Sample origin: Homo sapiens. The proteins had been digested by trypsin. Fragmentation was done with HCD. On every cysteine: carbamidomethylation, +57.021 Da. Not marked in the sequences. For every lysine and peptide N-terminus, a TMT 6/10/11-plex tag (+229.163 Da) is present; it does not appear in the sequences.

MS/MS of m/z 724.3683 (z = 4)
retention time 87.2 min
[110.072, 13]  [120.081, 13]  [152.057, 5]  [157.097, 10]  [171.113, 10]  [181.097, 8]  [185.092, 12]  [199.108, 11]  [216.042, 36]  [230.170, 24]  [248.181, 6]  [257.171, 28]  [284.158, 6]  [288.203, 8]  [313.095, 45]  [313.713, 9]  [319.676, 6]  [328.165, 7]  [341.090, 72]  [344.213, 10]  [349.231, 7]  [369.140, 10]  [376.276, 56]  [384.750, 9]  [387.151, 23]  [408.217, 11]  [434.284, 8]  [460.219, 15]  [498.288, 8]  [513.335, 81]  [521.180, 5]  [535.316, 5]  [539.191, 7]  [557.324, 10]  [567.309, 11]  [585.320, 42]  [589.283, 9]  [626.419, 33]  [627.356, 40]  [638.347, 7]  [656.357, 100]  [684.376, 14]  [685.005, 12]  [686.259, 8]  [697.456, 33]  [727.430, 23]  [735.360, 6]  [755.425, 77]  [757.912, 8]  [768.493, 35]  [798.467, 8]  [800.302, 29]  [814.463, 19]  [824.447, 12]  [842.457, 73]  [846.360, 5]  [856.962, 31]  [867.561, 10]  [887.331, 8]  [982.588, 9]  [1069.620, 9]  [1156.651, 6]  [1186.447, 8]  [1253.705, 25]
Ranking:
1. GGPGSAVSPY(+79.97)PTFNPSSDVAALHK - very high, 98%
Modifications: phosphorylation on Y10
Calculated mass: 2893.4417 Da
Share of listed intensity explained: 92%
Bonds covered: 19 of 23
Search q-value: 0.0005
Residues the ladder does not order: G1-G2, P3-G4, P9-Y10, P11-T12
Peak annotations:
110.072 → immonium H
120.081 → immonium F
157.097 → int. SP-CO
171.113 → int. AV
181.097 → int. PT-H2O
185.092 → int. SP
199.108 → int. PT
216.042 → immonium Y(ph)
230.170 → cleaved tag
257.171 → y2++
284.158 → int. VSP
313.095 → int. PY(+79.97)-CO
313.713 → y3++
341.090 → int. PY(+79.97)
344.213 → b2
349.231 → y4++
376.276 → y1
384.750 → y5++
387.151 → int. PSSD
434.284 → y6++
460.219 → int. PTFN
498.288 → b4
513.335 → y2
535.316 → y8++
539.191 → int. PY(+79.97)PT
557.324 → a5
567.309 → b5-H2O
585.320 → b5
626.419 → y3
627.356 → y10++
638.347 → b6-H2O
656.357 → b6
684.376 → y11++
685.005 → y16+++
686.259 → int. PY(+79.97)PTF
697.456 → y4
727.430 → a7
755.425 → b7
757.912 → y12++
768.493 → y5
800.302 → int. PY(+79.97)PTFN
814.463 → a8
824.447 → b8-H2O
842.457 → b8
856.962 → y14++
867.561 → y6
982.588 → y7
1069.620 → y8
1156.651 → y9
1253.705 → y10